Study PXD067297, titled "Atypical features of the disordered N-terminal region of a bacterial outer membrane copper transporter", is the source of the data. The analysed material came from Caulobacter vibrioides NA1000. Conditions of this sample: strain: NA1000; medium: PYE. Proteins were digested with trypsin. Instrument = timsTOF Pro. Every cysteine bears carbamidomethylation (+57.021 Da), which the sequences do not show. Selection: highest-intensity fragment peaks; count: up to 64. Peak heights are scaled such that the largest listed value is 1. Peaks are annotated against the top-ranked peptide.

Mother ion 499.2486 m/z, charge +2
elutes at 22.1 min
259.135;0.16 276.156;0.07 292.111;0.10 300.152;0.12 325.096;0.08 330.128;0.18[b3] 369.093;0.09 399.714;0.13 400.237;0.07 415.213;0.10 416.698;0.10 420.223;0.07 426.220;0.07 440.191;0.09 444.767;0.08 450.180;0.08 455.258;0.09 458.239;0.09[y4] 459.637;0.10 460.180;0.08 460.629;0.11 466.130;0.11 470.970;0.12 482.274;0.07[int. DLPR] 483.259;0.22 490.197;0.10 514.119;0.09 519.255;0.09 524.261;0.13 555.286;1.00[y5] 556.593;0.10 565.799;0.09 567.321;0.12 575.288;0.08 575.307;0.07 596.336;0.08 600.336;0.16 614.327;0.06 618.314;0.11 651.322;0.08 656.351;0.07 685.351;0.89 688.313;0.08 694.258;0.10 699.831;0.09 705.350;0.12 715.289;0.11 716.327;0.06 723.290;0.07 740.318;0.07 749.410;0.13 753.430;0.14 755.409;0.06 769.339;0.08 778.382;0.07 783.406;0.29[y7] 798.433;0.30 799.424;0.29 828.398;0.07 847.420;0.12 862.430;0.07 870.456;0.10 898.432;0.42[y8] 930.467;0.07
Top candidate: VDDLPRPGE
Certainty: very strong
Formula: C42H68N12O16
Calculated mass: 996.4876 Da
Explained intensity: 23%
From protein: Ribokinase (rbsK, A0A0H3C8D6)
Neutral mass: 996.483 Da